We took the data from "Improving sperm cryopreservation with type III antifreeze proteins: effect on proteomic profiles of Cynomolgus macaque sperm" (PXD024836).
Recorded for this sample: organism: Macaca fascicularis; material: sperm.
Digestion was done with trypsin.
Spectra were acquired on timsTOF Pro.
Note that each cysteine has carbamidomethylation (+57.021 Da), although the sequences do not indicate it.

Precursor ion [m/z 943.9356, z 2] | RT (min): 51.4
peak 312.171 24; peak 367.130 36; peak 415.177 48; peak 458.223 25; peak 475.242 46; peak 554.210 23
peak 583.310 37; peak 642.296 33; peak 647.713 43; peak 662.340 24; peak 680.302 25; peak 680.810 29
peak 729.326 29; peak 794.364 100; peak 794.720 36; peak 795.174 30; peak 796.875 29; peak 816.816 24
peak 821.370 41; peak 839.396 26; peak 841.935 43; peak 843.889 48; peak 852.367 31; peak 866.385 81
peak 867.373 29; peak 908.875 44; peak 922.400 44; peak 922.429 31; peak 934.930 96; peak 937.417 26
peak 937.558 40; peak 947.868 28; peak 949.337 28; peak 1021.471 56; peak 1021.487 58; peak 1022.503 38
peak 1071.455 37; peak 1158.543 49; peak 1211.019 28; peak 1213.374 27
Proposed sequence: ALDDLNSHVTCSVYHR (99%)
Observed mass: 1885.857 Da; Peptide ends: one end was not made by the enzyme
Fragment annotation:
b4	415.177
y3-NH3	458.223
y3	475.242
y11++	680.302
y11++ 13C	680.810
y13++	794.364
y6	821.370
b8	866.385
y7	922.429
parent-H2O++	934.930
y8	1021.487
y9	1158.543